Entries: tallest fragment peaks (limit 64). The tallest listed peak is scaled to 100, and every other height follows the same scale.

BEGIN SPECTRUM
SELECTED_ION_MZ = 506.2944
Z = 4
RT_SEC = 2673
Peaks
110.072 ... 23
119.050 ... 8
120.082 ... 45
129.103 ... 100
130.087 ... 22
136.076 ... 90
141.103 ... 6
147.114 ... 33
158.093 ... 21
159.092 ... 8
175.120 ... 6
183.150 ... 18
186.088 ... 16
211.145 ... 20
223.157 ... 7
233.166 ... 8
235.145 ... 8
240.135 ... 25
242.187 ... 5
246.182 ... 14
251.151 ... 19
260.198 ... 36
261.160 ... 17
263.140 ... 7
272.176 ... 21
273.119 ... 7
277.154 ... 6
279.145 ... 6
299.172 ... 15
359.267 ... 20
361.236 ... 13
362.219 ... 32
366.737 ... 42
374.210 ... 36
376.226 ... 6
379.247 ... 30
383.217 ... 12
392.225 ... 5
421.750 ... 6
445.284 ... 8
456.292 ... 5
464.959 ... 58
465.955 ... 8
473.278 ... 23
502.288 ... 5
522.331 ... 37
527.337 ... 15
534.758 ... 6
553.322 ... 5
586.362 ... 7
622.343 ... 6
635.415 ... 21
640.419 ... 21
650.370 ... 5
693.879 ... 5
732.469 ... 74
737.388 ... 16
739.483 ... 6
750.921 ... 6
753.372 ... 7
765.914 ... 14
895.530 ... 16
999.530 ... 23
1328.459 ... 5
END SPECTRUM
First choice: KIHIGSSFEKYPLYVLK
Posterior probability: 0.99
Could also be: none found
PTMs: none; Calculated mass: 2021.1350 Da; Precursor error: +6.7 ppm; Cleavages seen: 12 of 16; Organism: Homo sapiens
Peaks accounted for: 147.114 is y1, 260.198 is y2, 359.267 is y3, 522.331 is y4, 635.415 is y5, 732.469 is y6, 366.737 is y6^2, 895.530 is y7, 650.370 is y10^2, 765.914 is y13^2, 242.187 is b2, 379.247 is b3, 999.530 is b9, 750.921 is b13^2, 129.103 is y1-18, 130.087 is y1-17, 361.236 is b3-18, 362.219 is b3-17, 183.150 is internal PL-28, 211.145 is internal PL, 223.157 is internal IH-28, 235.145 is internal YV-28, 251.151 is internal IH, 263.140 is internal YV, 277.154 is internal LY, 374.210 is internal YPL, 376.226 is internal LYV, 473.278 is internal PLYV, 586.362 is internal PLYVL, 110.072 is immonium H, 120.082 is immonium F, 136.076 is immonium Y

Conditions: This one is from Homo sapiens. Fragmentation mode: HCD.